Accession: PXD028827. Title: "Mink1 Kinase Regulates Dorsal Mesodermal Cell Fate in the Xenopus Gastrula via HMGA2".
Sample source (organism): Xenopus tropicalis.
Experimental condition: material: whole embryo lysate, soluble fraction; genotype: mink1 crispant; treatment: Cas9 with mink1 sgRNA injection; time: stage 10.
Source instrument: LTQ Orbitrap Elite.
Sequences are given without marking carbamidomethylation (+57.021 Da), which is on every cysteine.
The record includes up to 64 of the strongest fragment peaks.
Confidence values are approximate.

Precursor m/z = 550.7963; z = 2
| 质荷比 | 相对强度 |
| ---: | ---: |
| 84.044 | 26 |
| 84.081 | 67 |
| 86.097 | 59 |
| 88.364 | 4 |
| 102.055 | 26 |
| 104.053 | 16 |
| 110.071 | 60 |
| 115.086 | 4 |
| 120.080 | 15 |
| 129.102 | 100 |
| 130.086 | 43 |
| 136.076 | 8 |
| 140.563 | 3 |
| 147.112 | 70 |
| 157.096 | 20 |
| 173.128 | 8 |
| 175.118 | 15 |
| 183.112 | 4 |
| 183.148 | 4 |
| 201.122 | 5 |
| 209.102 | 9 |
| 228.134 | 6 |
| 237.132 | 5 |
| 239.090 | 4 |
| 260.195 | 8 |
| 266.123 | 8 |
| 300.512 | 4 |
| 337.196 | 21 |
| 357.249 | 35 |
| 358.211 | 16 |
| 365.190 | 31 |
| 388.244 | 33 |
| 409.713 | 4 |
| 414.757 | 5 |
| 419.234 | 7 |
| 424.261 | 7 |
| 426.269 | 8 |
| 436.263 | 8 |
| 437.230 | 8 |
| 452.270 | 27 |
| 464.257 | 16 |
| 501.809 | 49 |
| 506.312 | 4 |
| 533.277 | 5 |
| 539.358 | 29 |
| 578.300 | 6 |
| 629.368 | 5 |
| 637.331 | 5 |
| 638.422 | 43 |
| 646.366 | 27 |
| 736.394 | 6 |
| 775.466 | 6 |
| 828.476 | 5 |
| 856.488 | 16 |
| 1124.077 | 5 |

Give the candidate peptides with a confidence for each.
VGAHVLS[Phospho]PLK (very strong)

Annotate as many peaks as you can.
mz,ion
84.08,Imm-K-NH3
86.10,Imm-L/I
110.07,Imm-H
129.10,a2
130.09,y1-NH3
147.11,y1
157.10,b2
209.10,internal AH
228.13,b3
237.13,internal HV
260.20,y2
266.12,internal GAH
337.20,a4
357.25,y3
365.19,b4
388.24,y7-H3PO4++
426.27,y4-H3PO4
436.26,a5
437.23,y7++
452.27,y9-H3PO4++
464.26,b5
501.81,precursor-H3PO4++
539.36,y5-H3PO4
637.33,y5
638.42,y6-H3PO4
646.37,b7-H3PO4
736.39,y6
775.47,y7-H3PO4
856.49,b9-H3PO4

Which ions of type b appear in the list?
b2, b3, b4 and b5.

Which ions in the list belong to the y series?
y1, y2, y3, y5, y6 and y7.

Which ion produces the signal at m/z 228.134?
mz=228.134; ion=b3; description=the first 3 residues (VGA), charge 1+

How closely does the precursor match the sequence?
The error is -1.0 ppm relative to the theoretical m/z of 550.7968.